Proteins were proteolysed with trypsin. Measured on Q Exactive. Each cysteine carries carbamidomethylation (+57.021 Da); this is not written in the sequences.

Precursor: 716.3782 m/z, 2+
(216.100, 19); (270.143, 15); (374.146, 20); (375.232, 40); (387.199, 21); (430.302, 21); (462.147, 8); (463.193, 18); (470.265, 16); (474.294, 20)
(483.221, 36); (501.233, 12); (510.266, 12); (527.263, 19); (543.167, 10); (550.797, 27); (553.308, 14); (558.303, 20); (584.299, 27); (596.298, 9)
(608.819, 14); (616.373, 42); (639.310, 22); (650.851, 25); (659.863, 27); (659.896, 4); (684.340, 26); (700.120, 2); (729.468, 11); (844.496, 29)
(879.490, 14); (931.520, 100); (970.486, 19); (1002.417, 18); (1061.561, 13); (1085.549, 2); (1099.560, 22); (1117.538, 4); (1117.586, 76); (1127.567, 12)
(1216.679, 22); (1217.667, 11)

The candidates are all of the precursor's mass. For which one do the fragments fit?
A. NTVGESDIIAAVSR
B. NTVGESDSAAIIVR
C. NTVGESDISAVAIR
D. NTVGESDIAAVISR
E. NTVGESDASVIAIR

Candidate D, NTVGESDIAAVISR. Match counts for b and y ions: 8 for A, 7 for B, 8 for C, 10 for D and 7 for E.

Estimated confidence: secure, 99%
Peaks accounted for: b2+ = 216.100 | y3+ = 375.232 | y4+ = 474.294 | b5-H2O+ = 483.221 | b5+ = 501.233 | y12++ = 608.819 | y6+ = 616.373 | y13-NH3++ = 650.851 | y7+ = 729.468 | y8+ = 844.496 | y9+ = 931.520 | y11-H2O+ = 1099.560 | y11+ = 1117.586